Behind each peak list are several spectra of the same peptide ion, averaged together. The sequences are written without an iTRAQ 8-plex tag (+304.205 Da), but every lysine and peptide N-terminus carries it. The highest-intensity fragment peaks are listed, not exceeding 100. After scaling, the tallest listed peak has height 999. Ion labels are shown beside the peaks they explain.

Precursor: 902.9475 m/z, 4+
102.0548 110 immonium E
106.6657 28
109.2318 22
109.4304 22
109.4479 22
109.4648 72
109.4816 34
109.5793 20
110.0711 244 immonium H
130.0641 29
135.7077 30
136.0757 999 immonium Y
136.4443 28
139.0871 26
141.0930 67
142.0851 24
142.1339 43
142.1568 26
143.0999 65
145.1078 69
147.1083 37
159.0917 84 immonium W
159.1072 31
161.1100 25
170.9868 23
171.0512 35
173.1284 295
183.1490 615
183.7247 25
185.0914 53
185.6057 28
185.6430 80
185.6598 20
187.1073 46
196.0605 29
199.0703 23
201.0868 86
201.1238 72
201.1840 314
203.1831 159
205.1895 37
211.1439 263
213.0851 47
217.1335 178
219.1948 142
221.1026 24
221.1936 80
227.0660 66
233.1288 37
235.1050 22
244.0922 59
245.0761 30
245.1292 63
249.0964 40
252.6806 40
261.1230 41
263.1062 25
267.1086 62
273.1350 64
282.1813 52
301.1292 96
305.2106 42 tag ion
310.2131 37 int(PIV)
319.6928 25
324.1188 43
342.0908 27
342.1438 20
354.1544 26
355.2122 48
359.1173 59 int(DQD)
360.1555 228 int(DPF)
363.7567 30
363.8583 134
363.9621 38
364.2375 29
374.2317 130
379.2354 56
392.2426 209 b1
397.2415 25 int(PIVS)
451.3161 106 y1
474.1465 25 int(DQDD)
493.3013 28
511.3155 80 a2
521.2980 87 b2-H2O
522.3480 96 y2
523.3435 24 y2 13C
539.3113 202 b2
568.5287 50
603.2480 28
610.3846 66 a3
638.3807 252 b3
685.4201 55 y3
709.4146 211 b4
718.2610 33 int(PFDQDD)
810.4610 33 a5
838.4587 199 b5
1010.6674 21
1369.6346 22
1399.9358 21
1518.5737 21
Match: SFVAEYPIVSIEDPFDQDDWEHYAK (fairly confident)
Mods: only the fixed ones
Molecular formula: C153[13C]14H238N36[15N]2O51
Protein: Bifunctional enolase 2/transcriptional activator (ENO2, P25696)
Protein positions: 289-313
Protein's organism: Arabidopsis thaliana

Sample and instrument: This one is from Arabidopsis thaliana. Fragment ions were generated by HCD.